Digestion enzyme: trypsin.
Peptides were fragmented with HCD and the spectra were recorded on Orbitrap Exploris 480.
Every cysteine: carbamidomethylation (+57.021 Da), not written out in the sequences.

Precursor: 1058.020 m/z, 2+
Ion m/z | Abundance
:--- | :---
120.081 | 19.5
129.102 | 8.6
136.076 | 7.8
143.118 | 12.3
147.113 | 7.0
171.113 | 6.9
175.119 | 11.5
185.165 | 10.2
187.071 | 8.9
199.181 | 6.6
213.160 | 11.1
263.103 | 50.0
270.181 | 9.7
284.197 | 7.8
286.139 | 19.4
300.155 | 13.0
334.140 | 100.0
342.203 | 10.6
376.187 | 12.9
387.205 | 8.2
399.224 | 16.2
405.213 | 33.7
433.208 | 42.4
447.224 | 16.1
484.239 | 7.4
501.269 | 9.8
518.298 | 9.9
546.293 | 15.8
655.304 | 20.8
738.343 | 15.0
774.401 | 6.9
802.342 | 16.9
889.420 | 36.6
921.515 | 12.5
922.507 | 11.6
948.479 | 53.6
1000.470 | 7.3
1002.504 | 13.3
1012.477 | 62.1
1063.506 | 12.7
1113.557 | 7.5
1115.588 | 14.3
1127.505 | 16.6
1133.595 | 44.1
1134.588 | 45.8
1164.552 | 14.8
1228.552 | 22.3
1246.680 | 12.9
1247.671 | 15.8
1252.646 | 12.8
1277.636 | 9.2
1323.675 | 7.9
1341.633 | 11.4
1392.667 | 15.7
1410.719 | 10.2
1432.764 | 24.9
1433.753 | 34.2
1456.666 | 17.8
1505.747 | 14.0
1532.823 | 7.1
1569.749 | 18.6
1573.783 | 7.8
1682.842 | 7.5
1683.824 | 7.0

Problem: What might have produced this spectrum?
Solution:
1. FDAIVLDLTDPIM(+15.99)GNSSYK (0.99)

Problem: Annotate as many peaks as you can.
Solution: [(334.140, "b3"), (1012.477, "y9"), (948.479, "y9-CH4SO"), (263.103, "b2"), (1228.552, "y11"), (655.304, "y6"), (120.081, "imm. F"), (1569.749, "y14"), (1456.666, "y13"), (802.342, "y7"), (1127.505, "y10"), (399.224, "DAIV internal"), (447.224, "b4"), (546.293, "b5"), (1392.667, "y13-CH4SO"), (738.343, "y7-CH4SO"), (1164.552, "y11-CH4SO"), (1505.747, "y14-CH4SO"), (300.155, "DAI internal"), (1063.506, "y10-CH4SO"), (1341.633, "y12"), (342.203, "LDL internal"), (518.298, "a5"), (1277.636, "y12-CH4SO"), (129.102, "y1-H2O"), (284.197, "AIV internal"), (136.076, "imm. Y"), (484.239, "y4"), (147.113, "y1"), (774.401, "b7")]
Further peaks fit a co-eluting peptide: VLGVNTVWLPDGSVQYVIR, 2+, precursor 1058.08. Ions: y1 175.119, b2 213.160, b3 270.181, y8 921.515, y10 1133.595, y11 1246.680, y12 1432.764